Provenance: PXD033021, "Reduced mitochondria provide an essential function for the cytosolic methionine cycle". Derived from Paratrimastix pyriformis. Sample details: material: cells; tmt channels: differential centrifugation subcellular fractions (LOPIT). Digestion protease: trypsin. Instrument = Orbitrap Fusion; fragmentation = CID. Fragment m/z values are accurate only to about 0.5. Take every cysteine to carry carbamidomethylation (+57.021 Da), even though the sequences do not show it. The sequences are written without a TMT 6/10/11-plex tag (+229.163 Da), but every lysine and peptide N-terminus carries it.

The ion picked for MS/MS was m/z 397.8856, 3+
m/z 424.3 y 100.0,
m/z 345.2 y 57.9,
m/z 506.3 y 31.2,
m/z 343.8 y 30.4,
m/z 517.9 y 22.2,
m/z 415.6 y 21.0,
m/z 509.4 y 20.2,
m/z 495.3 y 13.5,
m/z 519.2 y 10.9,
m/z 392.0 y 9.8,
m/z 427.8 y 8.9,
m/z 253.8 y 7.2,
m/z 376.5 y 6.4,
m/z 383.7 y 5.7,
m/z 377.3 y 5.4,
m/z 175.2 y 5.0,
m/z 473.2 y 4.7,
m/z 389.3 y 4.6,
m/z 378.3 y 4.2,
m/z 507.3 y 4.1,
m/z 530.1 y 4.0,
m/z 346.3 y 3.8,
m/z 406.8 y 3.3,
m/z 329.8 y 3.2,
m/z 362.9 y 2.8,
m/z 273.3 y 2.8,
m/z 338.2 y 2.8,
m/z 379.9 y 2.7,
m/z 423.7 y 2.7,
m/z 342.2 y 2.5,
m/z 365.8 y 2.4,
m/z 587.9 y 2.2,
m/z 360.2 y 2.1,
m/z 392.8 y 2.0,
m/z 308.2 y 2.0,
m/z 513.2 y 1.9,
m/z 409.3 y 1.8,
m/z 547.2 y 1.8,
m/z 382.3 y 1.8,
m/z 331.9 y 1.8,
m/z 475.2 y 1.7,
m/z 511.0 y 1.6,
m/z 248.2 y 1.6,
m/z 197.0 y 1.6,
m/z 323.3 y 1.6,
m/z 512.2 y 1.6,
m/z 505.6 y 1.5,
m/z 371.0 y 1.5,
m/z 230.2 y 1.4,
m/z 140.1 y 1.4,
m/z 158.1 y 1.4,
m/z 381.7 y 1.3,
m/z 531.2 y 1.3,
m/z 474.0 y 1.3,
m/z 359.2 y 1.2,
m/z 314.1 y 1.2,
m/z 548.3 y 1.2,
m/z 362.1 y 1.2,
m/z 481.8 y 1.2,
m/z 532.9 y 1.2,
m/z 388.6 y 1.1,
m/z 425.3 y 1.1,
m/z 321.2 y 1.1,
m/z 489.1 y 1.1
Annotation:
175.2  y1 +R
338.2  y2 +Y
506.3  y4 +PA
253.8  y4^2+
360.2  y6^2+ +GR
424.3  y7^2+ +Q
345.2  b1 +D
343.8  b4^2+ +QGR
427.8  b6^2+ +PA
509.4  b7^2+ +Y
507.3  y4 13C
Sequence: DQGRPAYR
Confidence in the match: almost certain, 99%
Mods: only the fixed ones
Calculated monoisotopic mass: 1190.6359 Da
Error: -0.8 ppm
Bonds covered: 5 of 7
From protein: Serine/arginine repetitive matrix protein 1 (PAPYR_3492, A0ABQ8UNQ5)
Protein's organism: Paratrimastix pyriformis
Neutral mass: 1190.635 Da
Order not fixed by the main ion series: G3-R4, P5-A6